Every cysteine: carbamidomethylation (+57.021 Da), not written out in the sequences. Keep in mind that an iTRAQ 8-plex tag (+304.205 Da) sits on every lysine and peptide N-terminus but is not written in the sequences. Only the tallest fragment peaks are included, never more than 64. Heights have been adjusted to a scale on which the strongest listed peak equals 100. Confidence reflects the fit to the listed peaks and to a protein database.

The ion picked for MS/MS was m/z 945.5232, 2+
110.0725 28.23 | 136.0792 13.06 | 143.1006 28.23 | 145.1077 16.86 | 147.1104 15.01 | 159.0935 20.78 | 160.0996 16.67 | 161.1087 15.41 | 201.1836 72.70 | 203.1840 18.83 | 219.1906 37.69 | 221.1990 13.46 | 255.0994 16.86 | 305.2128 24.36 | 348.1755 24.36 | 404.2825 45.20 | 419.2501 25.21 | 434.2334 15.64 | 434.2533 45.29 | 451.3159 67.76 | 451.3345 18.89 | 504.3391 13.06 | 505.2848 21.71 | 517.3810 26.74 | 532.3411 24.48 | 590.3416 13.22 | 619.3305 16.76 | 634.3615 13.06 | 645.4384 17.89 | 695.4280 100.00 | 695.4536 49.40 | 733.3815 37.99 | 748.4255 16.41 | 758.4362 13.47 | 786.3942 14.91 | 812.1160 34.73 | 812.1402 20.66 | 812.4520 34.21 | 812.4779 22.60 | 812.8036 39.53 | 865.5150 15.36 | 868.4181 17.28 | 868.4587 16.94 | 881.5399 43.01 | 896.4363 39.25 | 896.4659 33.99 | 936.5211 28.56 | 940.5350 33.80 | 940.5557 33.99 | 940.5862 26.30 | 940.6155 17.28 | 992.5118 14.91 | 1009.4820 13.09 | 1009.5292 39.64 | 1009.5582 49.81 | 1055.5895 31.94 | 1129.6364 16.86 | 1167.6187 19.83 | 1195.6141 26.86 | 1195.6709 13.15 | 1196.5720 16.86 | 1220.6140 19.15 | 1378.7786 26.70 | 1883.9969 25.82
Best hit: EANNYLWPFK 0.99
Modifications: only the fixed ones
Molecular formula: C76[13C]14H132N20[15N]2O22
Organism: Arachis hypogaea
Explained peaks:
  159.0935 immonium W
  305.2128 cleaved tag
  434.2533 b1
  451.3159 y1
  505.2848 b2
  619.3305 b3
  695.4280 y3
  733.3815 b4
  896.4363 b5
  936.5211 precursor-H2O++
  992.5118 b6-NH3
  1009.5292 b6
  1195.6141 b7

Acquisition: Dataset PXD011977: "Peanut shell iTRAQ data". Sample from Arachis hypogaea. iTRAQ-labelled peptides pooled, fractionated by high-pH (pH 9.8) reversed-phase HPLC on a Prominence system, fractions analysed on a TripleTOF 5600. The sample: run type: fraction series; material: shell; extract: high-pH reversed-phase peptide fraction; itraq channels: mixed treatment conditions. The protease here was trypsin. Data were collected on TripleTOF 5600.